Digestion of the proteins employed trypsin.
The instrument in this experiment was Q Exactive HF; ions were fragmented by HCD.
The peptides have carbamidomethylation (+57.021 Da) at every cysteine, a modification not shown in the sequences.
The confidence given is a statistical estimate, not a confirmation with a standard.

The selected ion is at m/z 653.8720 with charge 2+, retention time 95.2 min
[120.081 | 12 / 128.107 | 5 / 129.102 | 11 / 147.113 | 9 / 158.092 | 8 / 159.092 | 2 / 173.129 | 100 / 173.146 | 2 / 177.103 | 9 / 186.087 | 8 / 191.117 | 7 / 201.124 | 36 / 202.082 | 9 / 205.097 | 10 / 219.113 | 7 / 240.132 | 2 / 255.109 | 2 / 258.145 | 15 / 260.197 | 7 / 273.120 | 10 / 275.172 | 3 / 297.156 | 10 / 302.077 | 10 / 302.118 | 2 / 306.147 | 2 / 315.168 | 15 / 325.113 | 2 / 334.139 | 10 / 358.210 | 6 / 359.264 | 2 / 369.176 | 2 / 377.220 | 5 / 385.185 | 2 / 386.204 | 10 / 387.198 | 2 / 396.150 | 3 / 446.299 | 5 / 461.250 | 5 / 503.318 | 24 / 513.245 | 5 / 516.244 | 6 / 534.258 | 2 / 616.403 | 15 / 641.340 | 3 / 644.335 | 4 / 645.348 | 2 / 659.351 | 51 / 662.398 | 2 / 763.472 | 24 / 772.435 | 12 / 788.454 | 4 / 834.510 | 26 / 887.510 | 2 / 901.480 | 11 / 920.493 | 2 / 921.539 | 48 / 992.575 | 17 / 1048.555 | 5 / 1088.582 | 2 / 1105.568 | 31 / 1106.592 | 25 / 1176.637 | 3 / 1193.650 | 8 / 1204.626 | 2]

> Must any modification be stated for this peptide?
No, nothing to report.

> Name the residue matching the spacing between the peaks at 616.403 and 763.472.
The residue matching the gap of 147.069 is phenylalanine (F), residue mass 147.068.

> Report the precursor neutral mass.
1305.729 Da; that is (m/z − 1.00728) times 2.

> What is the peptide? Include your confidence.
LSNASAFIGSVLK (99%)

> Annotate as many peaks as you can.
173.129 [a2], 921.539 [y9], 201.124 [b2], 834.510 [y8], 503.318 [y5], 763.472 [y7], 992.575 [y10], 258.145 [int. IGS], 315.168 [b3], 616.403 [y6], 120.081 [immonium F], 129.102 [y1-H2O], 297.156 [b3-H2O], 273.120 [int. SNA], 386.204 [b4], 147.113 [y1], 202.082 [int. SN], 186.087 [int. NA], 1193.650 [y12], 158.092 [int. NA-CO], 219.113 [int. AF], 191.117 [int. AF-CO], 260.197 [y2], 358.210 [a4], 446.299 [y4], 1176.637 [y12-NH3], 255.109 [int. SNA-H2O], 306.147 [int. SAF], 359.264 [y3], 369.176 [b4-NH3], 240.132 [int. IGS-H2O]

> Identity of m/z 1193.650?
The peak at m/z 1193.650 is the ion y12, which here means the last 12 residues (SNASAFIGSVLK), charge 1+.

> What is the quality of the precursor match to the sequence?
Calc. m/z 653.8719, error +0.1 ppm.